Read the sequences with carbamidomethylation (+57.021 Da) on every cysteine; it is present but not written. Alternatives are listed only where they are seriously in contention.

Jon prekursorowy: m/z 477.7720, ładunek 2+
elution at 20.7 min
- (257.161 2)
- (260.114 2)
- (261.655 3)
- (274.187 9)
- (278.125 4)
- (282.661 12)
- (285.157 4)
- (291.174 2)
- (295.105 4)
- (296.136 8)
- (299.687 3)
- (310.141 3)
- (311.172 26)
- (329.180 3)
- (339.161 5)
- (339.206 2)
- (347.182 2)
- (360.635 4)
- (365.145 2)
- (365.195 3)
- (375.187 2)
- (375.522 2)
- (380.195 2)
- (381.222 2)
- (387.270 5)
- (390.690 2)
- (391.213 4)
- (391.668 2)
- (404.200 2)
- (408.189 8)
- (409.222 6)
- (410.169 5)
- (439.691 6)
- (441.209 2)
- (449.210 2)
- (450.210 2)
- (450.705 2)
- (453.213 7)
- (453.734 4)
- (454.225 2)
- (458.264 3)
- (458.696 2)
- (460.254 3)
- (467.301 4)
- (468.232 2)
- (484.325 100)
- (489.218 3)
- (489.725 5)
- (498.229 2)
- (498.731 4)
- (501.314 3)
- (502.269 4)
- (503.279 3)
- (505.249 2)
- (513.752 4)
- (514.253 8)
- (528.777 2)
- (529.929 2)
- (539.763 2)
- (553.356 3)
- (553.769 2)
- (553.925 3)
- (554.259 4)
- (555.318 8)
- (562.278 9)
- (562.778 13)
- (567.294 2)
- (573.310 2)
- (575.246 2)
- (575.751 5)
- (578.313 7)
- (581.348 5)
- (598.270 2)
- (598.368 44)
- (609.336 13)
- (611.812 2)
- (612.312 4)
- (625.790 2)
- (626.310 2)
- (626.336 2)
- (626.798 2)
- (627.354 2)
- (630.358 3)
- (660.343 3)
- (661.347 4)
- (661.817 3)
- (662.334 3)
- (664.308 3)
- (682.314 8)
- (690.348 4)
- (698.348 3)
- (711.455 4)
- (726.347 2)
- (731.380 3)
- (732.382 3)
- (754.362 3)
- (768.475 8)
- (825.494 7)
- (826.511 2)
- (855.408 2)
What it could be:
#1 EGGLNPLVR	0.99
Theoretical neutral mass: 953.5294 Da
Intensity explained: 37%
Order not fixed by the main ion series: V8-R9
Fragment matches:
257.161,y2-NH3
274.187,y2
285.157,internal GLN
291.174,y5-NH3²⁺
299.687,y5²⁺
387.270,y3
453.213,b5-H2O
467.301,y4-NH3
484.325,y4
598.368,y5
711.455,y6
768.475,y7
825.494,y8
Further peaks fit a co-eluting peptide: LALEQAAASAAQQR (3+, m/z 476.59): b5 555.318, y5 573.310, y6 660.343, y7 731.380

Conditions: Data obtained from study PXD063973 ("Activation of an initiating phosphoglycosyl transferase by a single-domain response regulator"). The material is from Myxococcus xanthus DK 1622. Recorded for this sample: strain: DK1622 background; material: cells. The peptides result from digestion with trypsin. Instrument used: Orbitrap Exploris 480. Fragmentation used: HCD.